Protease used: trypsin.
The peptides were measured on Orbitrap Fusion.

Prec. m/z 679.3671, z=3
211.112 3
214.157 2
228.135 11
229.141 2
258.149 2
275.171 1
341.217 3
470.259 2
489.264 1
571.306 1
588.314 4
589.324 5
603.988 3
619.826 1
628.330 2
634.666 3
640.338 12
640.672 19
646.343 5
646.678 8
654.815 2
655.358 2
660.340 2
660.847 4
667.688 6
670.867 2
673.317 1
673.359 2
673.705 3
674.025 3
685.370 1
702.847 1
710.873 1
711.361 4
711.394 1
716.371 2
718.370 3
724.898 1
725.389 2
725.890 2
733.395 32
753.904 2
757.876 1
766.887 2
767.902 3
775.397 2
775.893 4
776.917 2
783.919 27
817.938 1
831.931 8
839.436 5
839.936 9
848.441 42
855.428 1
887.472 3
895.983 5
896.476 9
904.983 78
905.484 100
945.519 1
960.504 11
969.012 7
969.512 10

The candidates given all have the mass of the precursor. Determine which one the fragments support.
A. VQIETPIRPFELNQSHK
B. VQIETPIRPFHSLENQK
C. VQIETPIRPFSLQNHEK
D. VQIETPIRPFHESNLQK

The answer is D, VQIETPIRPFHESNLQK.

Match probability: 0.99
Peak identities:
228.135: b2
275.171: y2
341.217: b3
470.259: b4
571.306: b5
589.324: y5
628.330: y10²⁺
646.343: y16³⁺
646.678: y16³⁺ 13C
673.359: parent-H2O³⁺
718.370: y6
733.395: y12²⁺
767.902: b13²⁺
783.919: y13²⁺
839.436: y14-H2O²⁺
839.936: y14-NH3²⁺
848.441: y14²⁺
855.428: y7
895.983: y15-H2O²⁺
896.476: y15-NH3²⁺
904.983: y15²⁺
905.484: y15²⁺ 13C
960.504: y16-NH3²⁺
969.012: y16²⁺
969.512: y16²⁺ 13C